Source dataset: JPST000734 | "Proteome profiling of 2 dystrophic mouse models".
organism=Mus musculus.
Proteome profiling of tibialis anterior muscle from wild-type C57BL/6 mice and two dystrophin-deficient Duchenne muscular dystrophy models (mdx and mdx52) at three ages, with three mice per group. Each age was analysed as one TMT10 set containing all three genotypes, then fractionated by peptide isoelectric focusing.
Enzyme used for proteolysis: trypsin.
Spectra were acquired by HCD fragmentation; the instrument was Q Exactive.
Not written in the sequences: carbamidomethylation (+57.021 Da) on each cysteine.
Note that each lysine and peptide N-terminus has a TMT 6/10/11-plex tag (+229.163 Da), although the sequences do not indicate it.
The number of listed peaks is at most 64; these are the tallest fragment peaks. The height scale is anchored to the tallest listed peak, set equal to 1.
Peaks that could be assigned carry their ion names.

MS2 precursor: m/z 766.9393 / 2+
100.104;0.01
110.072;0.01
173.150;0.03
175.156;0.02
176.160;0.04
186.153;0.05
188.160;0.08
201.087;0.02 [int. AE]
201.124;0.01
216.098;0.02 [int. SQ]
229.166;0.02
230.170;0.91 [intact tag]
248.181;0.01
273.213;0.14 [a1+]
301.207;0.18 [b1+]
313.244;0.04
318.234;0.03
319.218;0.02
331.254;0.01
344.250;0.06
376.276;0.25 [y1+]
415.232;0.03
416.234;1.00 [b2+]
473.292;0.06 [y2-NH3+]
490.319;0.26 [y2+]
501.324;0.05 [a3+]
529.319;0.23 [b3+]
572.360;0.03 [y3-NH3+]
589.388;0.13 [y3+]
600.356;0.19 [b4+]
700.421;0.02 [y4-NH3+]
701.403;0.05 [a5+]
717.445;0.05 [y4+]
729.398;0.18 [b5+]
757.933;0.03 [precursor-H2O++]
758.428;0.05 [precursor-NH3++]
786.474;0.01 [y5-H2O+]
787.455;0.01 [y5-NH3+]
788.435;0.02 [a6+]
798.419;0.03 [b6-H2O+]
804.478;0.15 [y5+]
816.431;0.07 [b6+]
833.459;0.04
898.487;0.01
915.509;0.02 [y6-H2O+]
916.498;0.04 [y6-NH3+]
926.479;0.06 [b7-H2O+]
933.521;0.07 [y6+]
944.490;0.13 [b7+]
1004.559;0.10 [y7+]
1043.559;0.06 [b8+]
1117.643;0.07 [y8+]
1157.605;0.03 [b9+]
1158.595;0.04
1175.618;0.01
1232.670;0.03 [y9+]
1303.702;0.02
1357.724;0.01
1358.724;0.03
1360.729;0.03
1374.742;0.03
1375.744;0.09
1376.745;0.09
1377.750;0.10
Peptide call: ADIAESQVNK, 99%
Monoisotopic mass: 1531.8612 Da
Mass error: +1.9 ppm
Intensity explained: 83%
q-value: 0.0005
Residues whose order the peaks leave open: none